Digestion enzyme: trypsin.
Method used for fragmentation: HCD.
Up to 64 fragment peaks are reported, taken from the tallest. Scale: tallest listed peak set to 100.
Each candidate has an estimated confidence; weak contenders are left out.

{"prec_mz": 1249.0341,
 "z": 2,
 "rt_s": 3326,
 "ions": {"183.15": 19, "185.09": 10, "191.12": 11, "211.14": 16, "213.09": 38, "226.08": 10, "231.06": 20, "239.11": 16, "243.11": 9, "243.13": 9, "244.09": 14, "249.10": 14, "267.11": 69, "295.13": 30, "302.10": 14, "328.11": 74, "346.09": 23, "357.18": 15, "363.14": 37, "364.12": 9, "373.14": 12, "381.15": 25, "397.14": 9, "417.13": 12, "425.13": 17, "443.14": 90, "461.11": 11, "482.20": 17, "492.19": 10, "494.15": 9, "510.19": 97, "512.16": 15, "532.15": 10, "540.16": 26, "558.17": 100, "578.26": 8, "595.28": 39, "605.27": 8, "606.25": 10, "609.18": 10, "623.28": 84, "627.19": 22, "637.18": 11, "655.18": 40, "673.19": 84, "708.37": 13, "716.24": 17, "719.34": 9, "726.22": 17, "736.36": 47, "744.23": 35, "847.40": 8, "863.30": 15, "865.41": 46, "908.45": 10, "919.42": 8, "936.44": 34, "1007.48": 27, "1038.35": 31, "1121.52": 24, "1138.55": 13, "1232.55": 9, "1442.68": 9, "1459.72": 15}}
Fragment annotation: internal PDDDD at 558.17, b_4 at 510.19, internal PDDD at 443.14, internal PDDDDD at 673.19, b_5 at 623.28, internal PDD at 328.11, b_2 at 267.11, b_6 at 736.36, b_7 at 865.41, a_5 at 595.28, internal PD at 213.09, b_3-H2O at 363.14, b_8 at 936.44, y_9 at 1038.35, y_2 at 295.13, b_9 at 1007.48, b_3 at 381.15, b_10 at 1121.52, internal DDD at 346.09, internal DD at 231.06, internal PL-CO at 183.15, a_4 at 482.20, internal PL at 211.14, a_2 at 239.11, b_13 at 1459.72, internal NEI at 357.18, internal EN at 244.09, b_2-H2O at 249.10, internal DDA at 302.10, a_6 at 708.37, internal ENE at 373.14, internal DDDA at 417.13, internal DDDD at 461.11, b_5-NH3 at 606.25, internal EN-H2O at 226.08, internal PD-CO at 185.09, b_4-H2O at 492.19, internal NQ at 243.11, b_13-NH3 at 1442.68, b_3-NH3 at 364.12, internal EI at 243.13, b_11-NH3 at 1232.55, b_6-NH3 at 719.34, b_5-H2O at 605.27, b_8-NH3 at 919.42, b_7-H2O at 847.40
Candidate: HENEILEAANQPLPDDDDDAFE
Estimated confidence: low, 50%
Alternative assignments: HENEIIEAANQPLPDDDDDAFE (low, 50%)
Mass alone cannot separate the I and L versions.
Precursor neutral mass: 2496.054 Da